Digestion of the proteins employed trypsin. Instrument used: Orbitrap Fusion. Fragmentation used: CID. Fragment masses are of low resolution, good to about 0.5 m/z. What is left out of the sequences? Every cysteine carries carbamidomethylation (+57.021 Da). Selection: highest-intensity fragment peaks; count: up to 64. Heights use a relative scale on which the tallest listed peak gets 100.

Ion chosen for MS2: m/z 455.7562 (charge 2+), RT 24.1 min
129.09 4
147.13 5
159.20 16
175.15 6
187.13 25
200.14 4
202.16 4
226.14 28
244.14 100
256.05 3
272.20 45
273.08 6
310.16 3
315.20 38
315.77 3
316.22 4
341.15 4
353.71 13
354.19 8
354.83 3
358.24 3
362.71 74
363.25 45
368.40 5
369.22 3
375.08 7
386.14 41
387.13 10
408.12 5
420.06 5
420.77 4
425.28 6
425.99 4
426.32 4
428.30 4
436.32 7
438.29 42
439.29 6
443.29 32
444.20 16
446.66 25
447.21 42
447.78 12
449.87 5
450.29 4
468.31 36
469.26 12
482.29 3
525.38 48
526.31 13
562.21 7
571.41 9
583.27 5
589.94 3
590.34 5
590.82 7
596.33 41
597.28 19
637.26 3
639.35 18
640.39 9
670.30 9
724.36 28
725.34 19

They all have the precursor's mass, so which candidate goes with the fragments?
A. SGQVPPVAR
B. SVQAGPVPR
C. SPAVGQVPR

SVQAGPVPR, choice B. b and y ions matched: 3 for A, 12 for B and 6 for C.

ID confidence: confident
Explained peaks:
ion	m/z
y7 2+	362.71
y5	525.38
y2	272.20
y6	596.33
b4	386.14
b3	315.20
y4	468.31
b5	443.29
y7	724.36
p-H2O 2+	446.66
b2	187.13
y6 iso1	597.28
b7	639.35
a2	159.20
y5 iso1	526.31
y4 iso1	469.26
b4 iso1	387.13
b7 iso1	640.39
y3-NH3	354.19
b5-H2O	425.28
y1	175.15
y4-H2O	450.29
a4	358.24